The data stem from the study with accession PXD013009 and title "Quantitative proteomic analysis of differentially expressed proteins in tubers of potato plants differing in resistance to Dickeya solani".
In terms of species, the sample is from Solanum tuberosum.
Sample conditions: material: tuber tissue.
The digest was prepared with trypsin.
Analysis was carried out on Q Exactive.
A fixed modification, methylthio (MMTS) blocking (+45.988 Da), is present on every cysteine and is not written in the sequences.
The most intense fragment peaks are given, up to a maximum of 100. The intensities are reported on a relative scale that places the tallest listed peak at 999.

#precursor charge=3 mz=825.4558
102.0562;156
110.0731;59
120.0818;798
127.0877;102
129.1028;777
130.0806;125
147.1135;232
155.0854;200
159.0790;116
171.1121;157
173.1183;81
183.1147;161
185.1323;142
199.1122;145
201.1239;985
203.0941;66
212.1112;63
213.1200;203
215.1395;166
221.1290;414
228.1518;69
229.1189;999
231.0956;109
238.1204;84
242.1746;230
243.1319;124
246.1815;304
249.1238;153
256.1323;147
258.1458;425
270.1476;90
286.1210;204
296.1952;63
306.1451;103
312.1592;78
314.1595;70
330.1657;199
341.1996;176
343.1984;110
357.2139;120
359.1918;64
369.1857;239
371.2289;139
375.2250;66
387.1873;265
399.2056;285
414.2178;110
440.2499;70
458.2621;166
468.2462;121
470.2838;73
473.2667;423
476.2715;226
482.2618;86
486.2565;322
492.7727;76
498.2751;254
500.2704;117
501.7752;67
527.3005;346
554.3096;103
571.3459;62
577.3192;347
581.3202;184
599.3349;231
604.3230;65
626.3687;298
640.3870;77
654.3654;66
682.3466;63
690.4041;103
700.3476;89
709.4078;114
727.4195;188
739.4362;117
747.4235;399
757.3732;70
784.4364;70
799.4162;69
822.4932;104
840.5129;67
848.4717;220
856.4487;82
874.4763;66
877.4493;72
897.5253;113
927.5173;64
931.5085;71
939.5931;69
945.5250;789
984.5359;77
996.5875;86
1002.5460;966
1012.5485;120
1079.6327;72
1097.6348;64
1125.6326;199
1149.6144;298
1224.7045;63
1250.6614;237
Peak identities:
y1	147.1135
y2	246.1815
y3	375.2250
y4	476.2715
y5	577.3192
y6	690.4041
y7	747.4235
y8	848.4717
y9	945.5250
y9(2+)	473.2667
y10	1002.5460
y10(2+)	501.7752
y11	1149.6144
y12	1250.6614
y17(2+)	874.4763
b2	229.1189
b3	330.1657
b4	387.1873
b5	486.2565
b6	599.3349
b10	1012.5485
b11	1125.6326
b12	1224.7045
y1-H2O	129.1028
y3-H2O	357.2139
y4-H2O	458.2621
y9-H2O	927.5173
y10-H2O	984.5359
y10-H2O(2+)	492.7727
b3-H2O	312.1592
b5-H2O	468.2462
b11-H2O(2+)	554.3096
a2	201.1239
a4	359.1918
a6	571.3459
a11	1097.6348
int GL	171.1121
int LT	215.1395
int TF-CO	221.1290
int ET	231.0956
int TF	249.1238
int TGV	258.1458
int PGM	286.1210
int TFG	306.1451
int TGVI	371.2289
int PGML	399.2056
int KPGM	414.2178
int PGMLV	498.2751
E immonium	102.0562
F immonium	120.0818
Putative peptide: VETGVIKPGMLVTFGPTGLTTEVK (99%)
Formula: C112H188N26O34S | Explained intensity: 70% | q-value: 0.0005 | Protein match: Elongation factor 1-alpha (KY290_008497, A0ABQ7W8K2) | Measured neutral mass: 2473.346 Da | Order taken from the database: V1-E2, P8-M10